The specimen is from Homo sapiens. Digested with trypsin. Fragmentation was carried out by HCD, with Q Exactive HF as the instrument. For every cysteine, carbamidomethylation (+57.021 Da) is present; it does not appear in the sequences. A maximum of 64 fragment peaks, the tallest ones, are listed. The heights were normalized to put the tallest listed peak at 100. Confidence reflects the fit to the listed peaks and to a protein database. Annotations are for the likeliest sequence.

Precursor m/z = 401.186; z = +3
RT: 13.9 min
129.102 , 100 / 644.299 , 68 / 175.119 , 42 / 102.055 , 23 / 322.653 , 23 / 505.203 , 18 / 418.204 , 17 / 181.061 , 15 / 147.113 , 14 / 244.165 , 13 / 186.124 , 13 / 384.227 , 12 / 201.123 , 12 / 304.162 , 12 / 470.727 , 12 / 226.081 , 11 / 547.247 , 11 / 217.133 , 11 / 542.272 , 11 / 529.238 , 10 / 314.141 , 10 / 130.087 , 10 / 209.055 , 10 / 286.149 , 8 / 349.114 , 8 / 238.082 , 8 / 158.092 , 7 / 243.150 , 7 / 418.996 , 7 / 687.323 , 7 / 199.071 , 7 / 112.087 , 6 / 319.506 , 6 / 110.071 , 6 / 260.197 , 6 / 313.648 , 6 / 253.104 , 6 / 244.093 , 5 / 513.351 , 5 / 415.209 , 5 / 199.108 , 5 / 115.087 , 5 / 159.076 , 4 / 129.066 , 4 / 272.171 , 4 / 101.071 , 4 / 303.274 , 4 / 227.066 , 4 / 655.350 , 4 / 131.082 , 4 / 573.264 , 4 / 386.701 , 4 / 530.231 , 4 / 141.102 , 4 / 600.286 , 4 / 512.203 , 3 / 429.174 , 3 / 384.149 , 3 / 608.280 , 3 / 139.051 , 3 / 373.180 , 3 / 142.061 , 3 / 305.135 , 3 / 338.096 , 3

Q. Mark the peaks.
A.
102.06 → a1+
112.09 → imm R-NH3
158.09 → y1-NH3+
175.12 → y1+
186.12 → internal GK
226.08 → b2-H2O+
227.07 → b2-NH3+
244.09 → b2+
286.15 → y2-H2O+
304.16 → y2+
313.65 → y5-H2O++
314.14 → y5-NH3++
322.65 → y5++
386.70 → y6++
415.21 → y7++
418.20 → y3+
470.73 → y8-H2O++
529.24 → y4-H2O+
547.25 → y4+
644.30 → y5+

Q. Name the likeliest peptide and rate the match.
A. ENEGKPENER - 0.99

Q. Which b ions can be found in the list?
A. b2.

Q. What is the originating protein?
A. Transcription elongation factor A protein-like 5 (TCEAL5, Q5H9L2), residues 7 to 16.